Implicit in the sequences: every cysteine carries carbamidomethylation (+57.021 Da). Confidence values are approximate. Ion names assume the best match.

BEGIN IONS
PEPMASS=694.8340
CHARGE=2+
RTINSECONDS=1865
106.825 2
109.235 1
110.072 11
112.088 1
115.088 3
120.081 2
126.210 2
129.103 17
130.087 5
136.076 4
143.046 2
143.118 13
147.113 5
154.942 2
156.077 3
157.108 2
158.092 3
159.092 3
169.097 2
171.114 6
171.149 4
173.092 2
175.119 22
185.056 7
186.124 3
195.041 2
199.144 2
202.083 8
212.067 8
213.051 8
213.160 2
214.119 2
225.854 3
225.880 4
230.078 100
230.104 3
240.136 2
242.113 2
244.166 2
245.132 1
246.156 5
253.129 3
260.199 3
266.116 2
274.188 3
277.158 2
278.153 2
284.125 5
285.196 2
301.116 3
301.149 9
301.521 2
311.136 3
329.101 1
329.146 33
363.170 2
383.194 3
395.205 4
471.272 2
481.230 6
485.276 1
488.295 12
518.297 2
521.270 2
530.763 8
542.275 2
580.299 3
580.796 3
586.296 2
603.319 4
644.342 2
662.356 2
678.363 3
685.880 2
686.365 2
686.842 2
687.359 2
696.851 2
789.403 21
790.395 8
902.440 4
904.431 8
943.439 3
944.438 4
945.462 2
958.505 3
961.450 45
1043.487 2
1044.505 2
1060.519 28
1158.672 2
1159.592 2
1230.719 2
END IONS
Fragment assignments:
mz,ion
175.119,y1 +R
246.156,y2 +A
488.295,y4 +NK
603.319,y5 +D
789.403,y6 +W
395.205,y6++
904.431,y7 +D
961.450,y8 +G
481.230,y8++
1060.519,y9 +V
530.763,y9++
1159.592,y10 +V
580.299,y10++
230.078,b2 +DN
329.146,b3 +V
157.108,y1-H2O
158.092,y1-NH3
471.272,y4-NH3
586.296,y5-NH3
943.439,y8-H2O
1043.487,y9-NH3
212.067,b2-H2O
213.051,b2-NH3
311.136,b3-H2O
202.083,a2
301.149,a3
171.149,int VV-CO
186.124,int NV-CO
199.144,int VV
214.119,int NV
112.088,imm. R-NH3
159.092,imm. W
580.796,y10++ isotope
Putative IDs: {"DNVVGDWDNKAR": 0.99}
Mods: none; Chemical formula: C58H89N19O21; Monoisotopic mass: 1387.6480 Da; Precursor error: +3.9 ppm; Intensity explained: 66%; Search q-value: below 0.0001

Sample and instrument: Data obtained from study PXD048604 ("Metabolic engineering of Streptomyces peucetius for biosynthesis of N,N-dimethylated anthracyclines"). Species of origin: Streptomyces peucetius subsp. caesius. Protein digestion was performed with trypsin. Spectra from Q Exactive HF, fragmentation method HCD.